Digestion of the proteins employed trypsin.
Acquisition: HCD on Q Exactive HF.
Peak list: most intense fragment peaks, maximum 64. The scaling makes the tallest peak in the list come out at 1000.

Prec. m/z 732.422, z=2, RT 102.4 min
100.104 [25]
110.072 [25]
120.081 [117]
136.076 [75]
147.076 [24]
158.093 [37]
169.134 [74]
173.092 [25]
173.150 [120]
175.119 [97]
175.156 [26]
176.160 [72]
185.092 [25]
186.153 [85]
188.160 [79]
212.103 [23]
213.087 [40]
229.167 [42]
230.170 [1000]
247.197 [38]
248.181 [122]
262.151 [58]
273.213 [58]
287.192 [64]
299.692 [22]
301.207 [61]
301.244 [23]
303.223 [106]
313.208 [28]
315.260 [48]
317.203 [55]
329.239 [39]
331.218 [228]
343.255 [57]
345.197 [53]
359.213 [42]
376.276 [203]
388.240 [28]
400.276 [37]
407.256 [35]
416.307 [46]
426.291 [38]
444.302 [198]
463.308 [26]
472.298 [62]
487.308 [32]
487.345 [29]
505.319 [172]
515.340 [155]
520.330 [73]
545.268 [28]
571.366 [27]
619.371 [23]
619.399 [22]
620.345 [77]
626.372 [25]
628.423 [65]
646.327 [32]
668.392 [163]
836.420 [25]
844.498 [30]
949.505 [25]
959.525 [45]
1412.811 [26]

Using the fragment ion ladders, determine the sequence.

Precursor (2+) at m/z 732.422: neutral mass 1462.829 Da.

We read the y series from the C-terminus, starting from water plus a proton (19.018):
y1 376.276: +357.258 = K(+229.16)
y2 505.319: +129.043 = E
y3 620.345: +115.026 = D
y5 836.420: +216.075 = tentatively D + T, or E + S, order unknown
y6 949.505: +113.085 = L/I
Spacing between the final y ion and MH+: 514.33 = a gap that this step does not resolve

b ions: N-terminus first, starting mass one proton (1.007):
b1 331.218: +330.211 = T with the terminal +229.16
b2 444.302: +113.084 = L/I
b3 515.340: +71.038 = A
b4 628.423: +113.083 = L/I
b6 844.498: +216.075 = tentatively D + T, or E + S, order unknown
b7 959.525: +115.027 = D
Step from the last b ion to MH+ less water: 486.30 = tentatively E + K(+229.16), order unknown

What the steps support is (tmt)-TLAL<216.075>DEK(tmt); they leave the rest open. Any L could be I.

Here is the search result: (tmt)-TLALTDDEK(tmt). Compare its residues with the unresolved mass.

- TD: calculated 216.075, observed 216.075
Calculated mass 1462.828 Da; observed 1462.829 Da.

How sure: 0.99
Labelled peaks:
376.276 → y1
505.319 → y2
620.345 → y3
836.420 → y5
949.505 → y6
331.218 → b1
444.302 → b2
515.340 → b3
628.423 → b4
844.498 → b6
959.525 → b7
487.308 → y2-18
426.291 → b2-18
303.223 → a1
416.307 → a2
487.345 → a3
230.170 → cleaved tag